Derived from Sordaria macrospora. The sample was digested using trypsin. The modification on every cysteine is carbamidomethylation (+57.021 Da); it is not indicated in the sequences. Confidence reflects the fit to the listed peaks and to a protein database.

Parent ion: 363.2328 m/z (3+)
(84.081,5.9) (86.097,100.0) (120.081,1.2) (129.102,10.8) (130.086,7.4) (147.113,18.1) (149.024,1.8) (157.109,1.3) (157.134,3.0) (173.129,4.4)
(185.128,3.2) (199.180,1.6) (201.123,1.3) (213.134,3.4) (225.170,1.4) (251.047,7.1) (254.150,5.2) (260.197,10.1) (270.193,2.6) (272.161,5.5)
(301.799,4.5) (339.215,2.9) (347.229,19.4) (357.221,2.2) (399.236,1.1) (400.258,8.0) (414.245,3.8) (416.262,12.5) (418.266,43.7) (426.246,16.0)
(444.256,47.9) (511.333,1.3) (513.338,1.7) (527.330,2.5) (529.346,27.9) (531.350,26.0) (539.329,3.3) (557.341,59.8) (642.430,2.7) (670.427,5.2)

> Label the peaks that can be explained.
84.081 is imm(K-NH3); 86.097 is imm(L/I); 129.102 is y1-H2O; 130.086 is y1-NH3; 147.113 is y1; 157.134 is int LA-CO; 185.128 is int LA; 201.123 is y4-NH3++; 254.150 is int LAS-H2O; 260.197 is y2; 270.193 is b2; 272.161 is int LAS; 339.215 is b3-H2O; 347.229 is y3; 357.221 is b3; 400.258 is y4-H2O; 416.262 is a4; 418.266 is y4; 426.246 is b4-H2O; 444.256 is b4; 513.338 is y5-H2O; 529.346 is a5; 531.350 is y5; 539.329 is b5-H2O; 557.341 is b5; 642.430 is a6; 670.427 is b6

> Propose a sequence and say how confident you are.
1. RISSLLASLK	almost certain

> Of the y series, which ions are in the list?
y1, y2, y3, y4 and y5.

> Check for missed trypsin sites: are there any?
The number of missed sites is 1: after R1.